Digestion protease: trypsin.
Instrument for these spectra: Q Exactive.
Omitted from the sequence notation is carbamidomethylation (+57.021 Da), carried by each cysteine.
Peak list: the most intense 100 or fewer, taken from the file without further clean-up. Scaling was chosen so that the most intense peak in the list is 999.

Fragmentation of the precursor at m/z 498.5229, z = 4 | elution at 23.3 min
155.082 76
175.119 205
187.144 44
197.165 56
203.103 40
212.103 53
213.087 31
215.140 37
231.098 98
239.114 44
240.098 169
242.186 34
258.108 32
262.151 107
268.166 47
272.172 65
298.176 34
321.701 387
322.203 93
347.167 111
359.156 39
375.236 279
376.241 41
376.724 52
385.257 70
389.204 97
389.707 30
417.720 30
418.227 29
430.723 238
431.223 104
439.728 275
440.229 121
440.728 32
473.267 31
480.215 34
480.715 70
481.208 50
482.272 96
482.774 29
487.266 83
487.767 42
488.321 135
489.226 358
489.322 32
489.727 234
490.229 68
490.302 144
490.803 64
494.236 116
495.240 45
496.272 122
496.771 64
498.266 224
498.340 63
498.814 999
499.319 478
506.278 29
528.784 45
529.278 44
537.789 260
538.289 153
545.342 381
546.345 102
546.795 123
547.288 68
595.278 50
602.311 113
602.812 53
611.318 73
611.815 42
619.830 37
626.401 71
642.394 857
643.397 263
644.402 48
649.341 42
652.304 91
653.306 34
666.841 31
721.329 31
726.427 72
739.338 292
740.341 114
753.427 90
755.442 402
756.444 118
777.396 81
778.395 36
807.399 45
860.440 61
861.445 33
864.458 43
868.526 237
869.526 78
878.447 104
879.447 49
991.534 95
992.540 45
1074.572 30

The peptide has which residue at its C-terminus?
R = arginine.

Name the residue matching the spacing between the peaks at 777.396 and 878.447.
gap=101.051; residue=threonine (T); residue mass=101.048

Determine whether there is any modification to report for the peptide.
No, none to report.

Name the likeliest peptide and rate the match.
#1 KPNHTAQTITEQPGLLSR	99%

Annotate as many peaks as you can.
155.08 PG internal; 175.12 y1; 187.14 TI-CO internal; 203.10 TE-CO internal; 212.10 PN internal; 213.09 TE-H2O internal; 215.14 TI internal; 231.10 TE internal; 239.11 HT internal; 240.10 EQ-H2O internal; 258.11 EQ internal; 262.15 y2; 268.17 PGL internal; 321.70 y6^2+; 322.20 y6^2+ 13C; 359.16 TEQ internal; 375.24 y3; 376.24 y3 13C; 376.72 y7-H2O^2+; 389.20 b7^2+; 389.71 b7^2+ 13C; 430.72 b8-H2O^2+; 431.22 b8-H2O^2+ 13C; 439.73 b8^2+; 440.23 b8^2+ 13C; 440.73 b8^2+ 13C2; 487.27 b9-H2O^2+; 487.77 b9-H2O^2+ 13C; 488.32 y4; 489.32 y4 13C; 496.27 b9^2+; 496.77 b9^2+ 13C; 537.79 b10-H2O^2+; 538.29 b10-H2O^2+ 13C; 545.34 y5; 546.35 y5 13C; 546.80 b10^2+; 547.29 b10^2+ 13C; 602.31 b11-H2O^2+; 602.81 b11-H2O^2+ 13C; 611.32 b11^2+; 611.82 b11^2+ 13C; 642.39 y6; 643.40 y6 13C; 644.40 y6 13C2; 649.34 b6; 753.43 y7-NH3; 777.40 b7; 778.40 b7 13C; 860.44 b8-H2O; 861.45 b8-H2O 13C; 878.45 b8; 879.45 b8 13C; 991.53 b9; 992.54 b9 13C; 1074.57 b10-H2O
Probably mixed in: KIEQLPLR (2+, m/z 498.81): 242.19 b2; 385.26 y3; 498.34 y4; 626.40 y5; 755.44 y6; 868.53 y7